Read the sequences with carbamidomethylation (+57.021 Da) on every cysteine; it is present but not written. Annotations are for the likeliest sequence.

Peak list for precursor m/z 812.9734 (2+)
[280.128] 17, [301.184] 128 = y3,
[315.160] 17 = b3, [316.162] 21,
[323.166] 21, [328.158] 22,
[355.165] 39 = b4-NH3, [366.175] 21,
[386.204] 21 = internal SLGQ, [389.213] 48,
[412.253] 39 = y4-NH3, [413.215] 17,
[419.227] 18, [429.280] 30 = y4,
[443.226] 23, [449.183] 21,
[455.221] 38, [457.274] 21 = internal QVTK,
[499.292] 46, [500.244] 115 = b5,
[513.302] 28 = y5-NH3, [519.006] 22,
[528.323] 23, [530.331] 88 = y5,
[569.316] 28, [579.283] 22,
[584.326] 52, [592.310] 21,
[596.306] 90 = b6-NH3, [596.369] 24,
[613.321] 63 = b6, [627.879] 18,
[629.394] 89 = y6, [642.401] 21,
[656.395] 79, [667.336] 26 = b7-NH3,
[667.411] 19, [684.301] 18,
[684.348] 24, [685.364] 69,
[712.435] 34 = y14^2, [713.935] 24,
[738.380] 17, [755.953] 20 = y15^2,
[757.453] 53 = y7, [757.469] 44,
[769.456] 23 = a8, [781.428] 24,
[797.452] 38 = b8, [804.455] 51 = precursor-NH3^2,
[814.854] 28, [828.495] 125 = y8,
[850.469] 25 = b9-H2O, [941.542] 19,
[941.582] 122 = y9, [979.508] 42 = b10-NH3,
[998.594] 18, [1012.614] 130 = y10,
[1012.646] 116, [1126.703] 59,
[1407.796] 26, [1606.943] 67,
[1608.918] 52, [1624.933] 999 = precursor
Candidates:
1. NSLGQIALAQVTKPGK - confident, 99%
PTMs: none | Molecular formula: C71H125N21O22 | Calculated monoisotopic mass: 1623.9308 Da | Mass error: +0.9 ppm | Share of listed intensity explained: 66% | Backbone bonds with an ion: 12 of 15 | From protein: MutT/nudix family hydrolase (CCNA_01184, A0A0H3C7B5) | Protein positions: 25-40 | Species: Caulobacter vibrioides | Precursor neutral mass: 1623.932 Da | Cleavage: one end was not made by the enzyme

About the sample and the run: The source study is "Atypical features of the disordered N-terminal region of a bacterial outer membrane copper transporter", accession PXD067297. Taxon: Caulobacter vibrioides NA1000. Recorded for this sample: strain: NA1000; medium: PYE. Protease for the digest: trypsin. MS instrument: timsTOF Pro.